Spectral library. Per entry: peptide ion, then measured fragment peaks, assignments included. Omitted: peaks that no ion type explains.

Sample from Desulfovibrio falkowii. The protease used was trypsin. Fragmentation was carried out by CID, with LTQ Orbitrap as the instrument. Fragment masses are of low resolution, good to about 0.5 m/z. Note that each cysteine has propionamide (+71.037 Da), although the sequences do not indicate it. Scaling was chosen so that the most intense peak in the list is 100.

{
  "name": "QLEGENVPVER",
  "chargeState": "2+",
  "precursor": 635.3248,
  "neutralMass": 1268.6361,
  "Mz": [500.39, 599.57, 626.46, 653.66, 654.65, 713.74, 752.72, 753.51, 899.69, 1028.72],
  "relInt": [44, 14, 100, 10, 11, 12, 10, 26, 16, 5],
  "assignment": ["y(4)+", "y(5)+", "parent-H2O++", "b(6)-H2O+", "b(6)-NH3+", "y(6)+", "b(7)-H2O+", "b(7)-NH3+", "y(8)+", "y(9)+"]
}
Confidence: 99%

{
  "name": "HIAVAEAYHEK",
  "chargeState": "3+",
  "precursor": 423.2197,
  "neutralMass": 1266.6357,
  "Mz": [223.05, 251.00, 322.17, 323.95, 492.13, 509.52, 647.17],
  "relInt": [40, 36, 32, 48, 73, 100, 32],
  "assignment": ["a(2)+", "b(2)+", "b(3)+", "y(5)++", "b(5)+", "y(9)++", "y(5)+"]
}
Confidence: 90%